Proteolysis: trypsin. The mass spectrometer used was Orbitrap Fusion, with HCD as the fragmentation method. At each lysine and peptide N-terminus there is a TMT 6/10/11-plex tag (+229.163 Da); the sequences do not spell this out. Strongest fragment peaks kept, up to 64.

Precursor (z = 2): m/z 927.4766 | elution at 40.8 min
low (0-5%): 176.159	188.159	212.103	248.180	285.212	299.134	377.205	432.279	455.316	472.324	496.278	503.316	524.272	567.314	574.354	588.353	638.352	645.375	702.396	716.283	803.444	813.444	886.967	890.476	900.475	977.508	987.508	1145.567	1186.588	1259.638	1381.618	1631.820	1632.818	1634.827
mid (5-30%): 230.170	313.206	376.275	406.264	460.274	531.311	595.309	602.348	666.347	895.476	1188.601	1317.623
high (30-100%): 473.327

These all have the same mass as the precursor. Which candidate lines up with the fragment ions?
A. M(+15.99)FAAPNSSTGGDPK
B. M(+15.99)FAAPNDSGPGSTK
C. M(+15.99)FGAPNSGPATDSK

A: M(+15.99)FAAPNSSTGGDPK.

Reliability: 0.99
Marked peaks:
212.103  internal PN
230.170  intact tag
299.134  internal PNS
376.275  y1
377.205  b1
455.316  y2-18
460.274  b2-64
473.327  y2
496.278  a2
524.272  b2
531.311  b3-64
567.314  a3
588.353  y3
595.309  b3
602.348  b4-64
638.352  a4
645.375  y4
666.347  b4
702.396  y5
803.444  y6
813.444  b6-64
890.476  y7
895.476  precursor-64^2
900.475  b7-64
977.508  y8
987.508  b8-64
1188.601  y10
1259.638  y11
1317.623  b12-64
1381.618  b12